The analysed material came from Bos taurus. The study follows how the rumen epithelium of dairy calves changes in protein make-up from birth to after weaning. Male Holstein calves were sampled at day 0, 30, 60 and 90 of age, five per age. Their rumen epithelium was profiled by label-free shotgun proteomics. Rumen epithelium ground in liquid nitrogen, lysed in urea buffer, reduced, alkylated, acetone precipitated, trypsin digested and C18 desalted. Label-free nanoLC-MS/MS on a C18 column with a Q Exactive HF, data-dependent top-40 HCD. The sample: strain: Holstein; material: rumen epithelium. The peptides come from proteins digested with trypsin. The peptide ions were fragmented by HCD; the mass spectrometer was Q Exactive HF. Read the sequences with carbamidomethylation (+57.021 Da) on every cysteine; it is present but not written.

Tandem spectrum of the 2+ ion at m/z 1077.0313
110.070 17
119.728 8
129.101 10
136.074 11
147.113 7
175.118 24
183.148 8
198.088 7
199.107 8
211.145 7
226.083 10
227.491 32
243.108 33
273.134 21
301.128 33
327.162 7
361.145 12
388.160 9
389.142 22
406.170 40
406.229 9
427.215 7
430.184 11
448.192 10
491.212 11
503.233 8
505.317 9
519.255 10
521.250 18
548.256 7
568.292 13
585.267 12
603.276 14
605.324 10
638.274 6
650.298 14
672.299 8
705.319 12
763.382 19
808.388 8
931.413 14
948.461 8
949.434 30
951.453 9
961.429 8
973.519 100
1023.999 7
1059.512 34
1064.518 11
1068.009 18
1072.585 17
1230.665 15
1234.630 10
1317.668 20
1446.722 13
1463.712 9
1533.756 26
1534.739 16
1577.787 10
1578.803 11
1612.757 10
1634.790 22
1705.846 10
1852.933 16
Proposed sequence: QNYLTSESGTVPLLEDTASK
Probability correct: 99%
Modifications: none
Theoretical neutral mass: 2152.0536 Da
Cleavages seen: 13 of 19
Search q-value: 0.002
Residues whose order the peaks leave open: Q1-N2, E7-S8, G9-T10, P12-L13, T17-S19
Peak labels:
110.070 17 none
119.728 8 none
129.101 10 y1-H2O
136.074 11 imm(Y)
147.113 7 y1
175.118 24 none
183.148 8 internal-PL-CO
198.088 7 none
199.107 8 none
211.145 7 internal-PL
226.083 10 b2-NH3
227.491 32 none
243.108 33 b2
273.134 21 none
301.128 33 none
327.162 7 none
361.145 12 none
388.160 9 b3-H2O
389.142 22 b3-NH3
406.170 40 b3
406.229 9 y4
427.215 7 none
430.184 11 none
448.192 10 none
491.212 11 none
503.233 8 none
505.317 9 none
519.255 10 b4
521.250 18 y5
548.256 7 none
568.292 13 internal-PLLED
585.267 12 none
603.276 14 b5-NH3
605.324 10 none
638.274 6 none
650.298 14 y6
672.299 8 none
705.319 12 none
763.382 19 y7
808.388 8 none
931.413 14 none
948.461 8 none
949.434 30 none
951.453 9 none
961.429 8 none
973.519 100 y9
1023.999 7 none
1059.512 34 none
1064.518 11 none
1068.009 18 none
1072.585 17 y10
1230.665 15 y12
1234.630 10 none
1317.668 20 none
1446.722 13 y14
1463.712 9 none
1533.756 26 y15
1534.739 16 none
1577.787 10 none
1578.803 11 none
1612.757 10 none
1634.790 22 y16
1705.846 10 none
1852.933 16 none